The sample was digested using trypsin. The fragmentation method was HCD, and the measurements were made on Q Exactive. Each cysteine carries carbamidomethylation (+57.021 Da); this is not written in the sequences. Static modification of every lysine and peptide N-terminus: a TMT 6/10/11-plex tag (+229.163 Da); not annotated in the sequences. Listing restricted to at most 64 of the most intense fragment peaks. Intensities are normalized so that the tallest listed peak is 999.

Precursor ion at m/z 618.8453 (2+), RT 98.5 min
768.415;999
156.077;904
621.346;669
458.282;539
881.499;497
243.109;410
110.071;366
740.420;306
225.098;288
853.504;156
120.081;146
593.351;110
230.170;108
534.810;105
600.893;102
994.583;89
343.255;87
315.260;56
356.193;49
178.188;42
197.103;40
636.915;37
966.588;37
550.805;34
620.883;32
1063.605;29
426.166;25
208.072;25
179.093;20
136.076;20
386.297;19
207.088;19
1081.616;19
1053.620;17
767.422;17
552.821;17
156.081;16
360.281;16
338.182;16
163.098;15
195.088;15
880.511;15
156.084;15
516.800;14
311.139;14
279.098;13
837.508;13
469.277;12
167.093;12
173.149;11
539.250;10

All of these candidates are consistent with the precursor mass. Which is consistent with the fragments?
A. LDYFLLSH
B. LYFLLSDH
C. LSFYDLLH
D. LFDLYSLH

It is A, LDYFLLSH.

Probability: 0.99
Peak annotations:
| m/z | ion |
|---|---|
| 156.077 | y1+ |
| 243.109 | y2+ |
| 356.193 | y3+ |
| 469.277 | y4+ |
| 343.255 | b1+ |
| 458.282 | b2+ |
| 621.346 | b3+ |
| 768.415 | b4+ |
| 881.499 | b5+ |
| 994.583 | b6+ |
| 1081.616 | b7+ |
| 225.098 | y2-H2O+ |
| 338.182 | y3-H2O+ |
| 1063.605 | b7-H2O+ |
| 315.260 | a1+ |
| 593.351 | a3+ |
| 740.420 | a4+ |
| 853.504 | a5+ |
| 966.588 | a6+ |
| 1053.620 | a7+ |
| 279.098 | int DY |
| 311.139 | int YF |
| 426.166 | int DYF |
| 539.250 | int DYFL |
| 110.071 | imm. H |
| 120.081 | imm. F |
| 136.076 | imm. Y |
| 230.170 | whole tag |